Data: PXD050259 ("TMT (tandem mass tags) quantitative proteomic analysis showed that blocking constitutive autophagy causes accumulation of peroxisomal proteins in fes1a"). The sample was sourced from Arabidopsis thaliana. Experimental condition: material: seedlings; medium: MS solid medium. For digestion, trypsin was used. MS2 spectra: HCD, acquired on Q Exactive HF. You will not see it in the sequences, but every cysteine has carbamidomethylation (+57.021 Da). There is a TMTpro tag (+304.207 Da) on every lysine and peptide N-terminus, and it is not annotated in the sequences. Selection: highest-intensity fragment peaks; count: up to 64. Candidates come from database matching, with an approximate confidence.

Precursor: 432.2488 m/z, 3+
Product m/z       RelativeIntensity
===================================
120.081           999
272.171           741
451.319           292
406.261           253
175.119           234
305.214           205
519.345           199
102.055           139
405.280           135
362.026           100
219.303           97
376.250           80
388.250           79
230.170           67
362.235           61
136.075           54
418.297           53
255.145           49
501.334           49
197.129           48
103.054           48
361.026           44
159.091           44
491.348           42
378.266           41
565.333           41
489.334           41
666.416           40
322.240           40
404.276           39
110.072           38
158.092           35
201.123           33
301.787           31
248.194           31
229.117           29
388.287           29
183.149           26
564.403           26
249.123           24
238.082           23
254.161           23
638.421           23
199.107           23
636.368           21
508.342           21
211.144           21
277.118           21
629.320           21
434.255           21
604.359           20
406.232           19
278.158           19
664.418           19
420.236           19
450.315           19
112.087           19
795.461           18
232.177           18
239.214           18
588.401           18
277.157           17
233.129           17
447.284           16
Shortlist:
1. TLFEIDPR (very strong)
Share of listed intensity explained: 63% | Bond coverage: 6 of 7 | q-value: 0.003 | Precursor neutral mass: 1293.725 Da
Fragment assignments:
175.12: y1+ +R
272.17: y2+ +P
629.32: y5+ +EID
406.26: b1+ +T
519.35: b2+ +L
666.42: b3+ +F
795.46: b4+ +E
158.09: y1-NH3+
254.16: y2-H2O+
255.15: y2-NH3+
501.33: b2-H2O+
378.27: a1+
491.35: a2+
638.42: a3+
201.12: internal ID-CO
229.12: internal ID
249.12: internal FE-CO
277.12: internal FE
102.06: imm E
112.09: imm R-NH3
120.08: imm F
305.21: tag ion